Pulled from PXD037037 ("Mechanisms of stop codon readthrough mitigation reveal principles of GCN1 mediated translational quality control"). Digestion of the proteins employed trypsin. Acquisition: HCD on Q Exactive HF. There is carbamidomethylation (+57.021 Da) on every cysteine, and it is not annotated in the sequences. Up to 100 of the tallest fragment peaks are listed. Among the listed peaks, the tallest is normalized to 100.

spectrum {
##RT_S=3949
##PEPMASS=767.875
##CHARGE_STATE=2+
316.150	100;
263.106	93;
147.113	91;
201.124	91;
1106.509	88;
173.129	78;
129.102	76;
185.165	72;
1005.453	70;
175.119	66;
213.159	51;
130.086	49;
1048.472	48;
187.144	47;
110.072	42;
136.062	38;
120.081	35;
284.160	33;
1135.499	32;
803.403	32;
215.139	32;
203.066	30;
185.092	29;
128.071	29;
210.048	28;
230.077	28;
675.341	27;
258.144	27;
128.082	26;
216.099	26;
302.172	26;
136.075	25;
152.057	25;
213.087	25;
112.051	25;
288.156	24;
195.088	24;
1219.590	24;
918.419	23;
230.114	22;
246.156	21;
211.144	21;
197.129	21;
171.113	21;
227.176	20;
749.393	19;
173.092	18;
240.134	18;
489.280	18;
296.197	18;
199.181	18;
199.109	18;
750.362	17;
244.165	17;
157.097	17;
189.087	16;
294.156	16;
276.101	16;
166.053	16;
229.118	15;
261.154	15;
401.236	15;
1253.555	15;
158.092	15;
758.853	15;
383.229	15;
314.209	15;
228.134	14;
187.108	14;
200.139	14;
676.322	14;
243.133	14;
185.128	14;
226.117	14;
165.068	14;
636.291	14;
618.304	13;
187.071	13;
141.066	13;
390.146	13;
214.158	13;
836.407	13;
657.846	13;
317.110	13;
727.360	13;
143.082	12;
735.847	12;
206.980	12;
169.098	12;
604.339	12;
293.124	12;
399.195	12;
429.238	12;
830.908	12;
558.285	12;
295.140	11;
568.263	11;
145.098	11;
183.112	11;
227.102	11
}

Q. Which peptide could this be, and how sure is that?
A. SDLLTSDQGESAGVR (very high)

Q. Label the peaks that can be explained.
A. 316.150 = b3 | 1106.509 = y11 | 1005.453 = y10 | 175.119 = y1 | 284.160 = LTS-H2O internal | 803.403 = y8 | 203.066 = b2 | 675.341 = y7 | 216.099 = SAG internal | 302.172 = LTS internal | 288.156 = a3 | 1219.590 = y12 | 918.419 = y9 | 489.280 = y5 | 158.092 = y1-NH3 | 758.853 = precursor-H2O^2 | 228.134 = AGV internal | 657.846 = y13-H2O^2 | 429.238 = b4

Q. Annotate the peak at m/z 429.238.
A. The ion at m/z 429.238 is b4, corresponding to the first 4 residues (SDLL), charge 1+.